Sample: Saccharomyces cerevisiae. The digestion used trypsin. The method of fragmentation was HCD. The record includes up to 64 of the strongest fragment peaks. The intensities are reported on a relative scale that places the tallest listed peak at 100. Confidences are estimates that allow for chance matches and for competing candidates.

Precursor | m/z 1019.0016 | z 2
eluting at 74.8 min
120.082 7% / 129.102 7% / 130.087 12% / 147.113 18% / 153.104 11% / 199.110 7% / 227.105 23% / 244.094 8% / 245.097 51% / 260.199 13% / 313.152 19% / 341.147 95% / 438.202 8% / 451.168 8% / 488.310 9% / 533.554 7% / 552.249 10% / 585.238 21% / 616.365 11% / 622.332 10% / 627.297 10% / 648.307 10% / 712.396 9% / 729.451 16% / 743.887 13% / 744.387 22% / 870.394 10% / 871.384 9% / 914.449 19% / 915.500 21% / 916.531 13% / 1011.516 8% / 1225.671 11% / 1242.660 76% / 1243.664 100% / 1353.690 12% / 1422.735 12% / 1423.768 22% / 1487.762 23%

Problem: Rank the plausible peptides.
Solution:
  (-17.03)-QVPENPM(+15.99)PTEADIQDILK - confident, 99%

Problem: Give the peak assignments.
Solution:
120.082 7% [none] / 129.102 7% [y1-18] / 130.087 12% [y1-17] / 147.113 18% [y1] / 153.104 11% [none] / 199.110 7% [none] / 227.105 23% [none] / 244.094 8% [none] / 245.097 51% [none] / 260.199 13% [y2] / 313.152 19% [none] / 341.147 95% [int PEN] / 438.202 8% [int PENP] / 451.168 8% [none] / 488.310 9% [y4] / 533.554 7% [none] / 552.249 10% [none] / 585.238 21% [int PENPM(+15.99)] / 616.365 11% [y5] / 622.332 10% [none] / 627.297 10% [int PTEADI] / 648.307 10% [b6] / 712.396 9% [none] / 729.451 16% [y6] / 743.887 13% [y13^2+] / 744.387 22% [y13^2+ 13C] / 870.394 10% [none] / 871.384 9% [none] / 914.449 19% [none] / 915.500 21% [y8] / 916.531 13% [none] / 1011.516 8% [none] / 1225.671 11% [none] / 1242.660 76% [y11] / 1243.664 100% [y11 13C] / 1353.690 12% [none] / 1422.735 12% [none] / 1423.768 22% [none] / 1487.762 23% [none]

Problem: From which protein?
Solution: Glycerol-3-phosphate dehydrogenase, mitochondrial (GUT2, P32191), residues 379 to 396.

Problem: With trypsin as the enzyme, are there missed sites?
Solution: None were missed.

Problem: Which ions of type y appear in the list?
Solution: y1, y2, y4, y5, y6, y8, y11 and y13.